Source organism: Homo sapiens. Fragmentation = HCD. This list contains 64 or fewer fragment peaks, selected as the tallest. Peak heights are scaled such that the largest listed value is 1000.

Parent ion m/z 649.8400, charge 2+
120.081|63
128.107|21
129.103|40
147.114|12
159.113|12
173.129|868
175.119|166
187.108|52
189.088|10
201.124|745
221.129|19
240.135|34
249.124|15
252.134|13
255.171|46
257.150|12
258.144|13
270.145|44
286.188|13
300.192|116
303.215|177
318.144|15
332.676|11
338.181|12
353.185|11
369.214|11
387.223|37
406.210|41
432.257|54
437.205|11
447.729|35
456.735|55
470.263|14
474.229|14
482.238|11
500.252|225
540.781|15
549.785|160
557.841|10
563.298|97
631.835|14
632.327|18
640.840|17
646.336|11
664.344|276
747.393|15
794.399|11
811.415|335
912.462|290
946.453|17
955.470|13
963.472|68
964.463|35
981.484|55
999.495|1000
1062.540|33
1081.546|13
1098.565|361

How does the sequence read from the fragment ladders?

The precursor ion at m/z 649.8400 carries charge 2+, so its neutral mass is 1297.665 Da.

Starting from water plus a proton (19.018), the y series reads from the C-terminus:
y1 175.119: +156.101 = R
y2 303.215: +128.096 = K
y3 432.257: +129.042 = E
y4 563.298: +131.041 = M
y5 664.344: +101.046 = T
y6 811.415: +147.071 = F
y7 912.462: +101.047 = T
y8 999.495: +87.033 = S
y9 1098.565: +99.070 = V
Whole peptide (MH+) minus the last y ion: 200.11 = maybe L/I + S, or T + V; order not shown

b ions, from the N-terminus, starting at a proton (1.007):
b2 201.124: +200.117 = maybe L/I + S, or T + V; order not shown
b3 300.192: +99.068 = V
b4 387.223: +87.031 = S

Together the steps give <gap 200.117>VSTFTMEKR, with each open stretch written as its mass.

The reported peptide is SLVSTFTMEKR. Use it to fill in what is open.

- SL: calculated 200.116, observed 200.117
Peptide mass: 1297.670 Da (calculated).

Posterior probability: 99%
Assignments: 120.08 [imm F], 159.11 [VS-CO internal], 173.13 [a2], 175.12 [y1], 187.11 [VS internal], 189.09 [ST internal], 201.12 [b2], 221.13 [TF-CO internal], 240.14 [EK-H2O internal], 249.12 [TF internal], 258.14 [EK internal], 286.19 [y2-NH3], 300.19 [b3], 303.22 [y2], 332.68 [y5++], 369.21 [b4-H2O], 387.22 [b4], 406.21 [y6++], 432.26 [y3], 437.21 [STFT internal], 447.73 [y7-H2O++], 456.74 [y7++], 470.26 [b5-H2O], 500.25 [y8++], 540.78 [y9-H2O++], 549.79 [y9++], 563.30 [y4], 640.84 [precursor-H2O++], 646.34 [y5-H2O], 664.34 [y5], 811.42 [y6], 912.46 [y7], 981.48 [y8-H2O], 999.50 [y8], 1081.55 [y9-NH3], 1098.57 [y9]